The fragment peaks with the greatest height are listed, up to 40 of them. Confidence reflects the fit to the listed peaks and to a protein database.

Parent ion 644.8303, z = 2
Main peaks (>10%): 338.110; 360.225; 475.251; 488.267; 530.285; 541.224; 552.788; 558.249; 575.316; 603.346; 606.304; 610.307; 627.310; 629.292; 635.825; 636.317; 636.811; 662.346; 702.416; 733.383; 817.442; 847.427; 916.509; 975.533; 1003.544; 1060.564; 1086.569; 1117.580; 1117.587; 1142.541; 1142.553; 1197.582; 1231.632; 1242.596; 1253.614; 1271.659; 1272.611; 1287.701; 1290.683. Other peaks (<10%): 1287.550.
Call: GNGGSVDVKDNVK (0.99)
PTMs: none; Mass error: +3.2 ppm; Intensity explained: 38%; Bonds covered: 11 of 12; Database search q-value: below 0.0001; Protein match: PorT family protein (D1632_11095, A0A3M7LBI4); Observed mass: 1287.646 Da; Residues the ladder does not order: N11-V12
Fragment assignments: y3 (360.225), y4 (475.251), y5 (603.346), y6 (702.416), y7 (817.442), y8 (916.509), y9 (1003.544), y10 (1060.564), y11 (1117.587), y12 (1231.632), b12 (1142.541), precursor-H2O^2+ (635.825), precursor-NH3^2+ (636.317)
Further peaks fit a co-eluting peptide: ADEKNASSIAER, charge 2, m/z 645.82; its peaks: b5 (558.249), y5 (575.316), b6 (629.292), y6 (662.346), y7 (733.383), y8 (847.427)

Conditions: Source organism: Chryseobacterium nematophagum. Sample conditions: material: culture supernatant (secreted proteins); time: overnight culture; extract: TCA precipitation. Proteolytic enzyme: trypsin. The experiment used timsTOF HT as its mass spectrometer.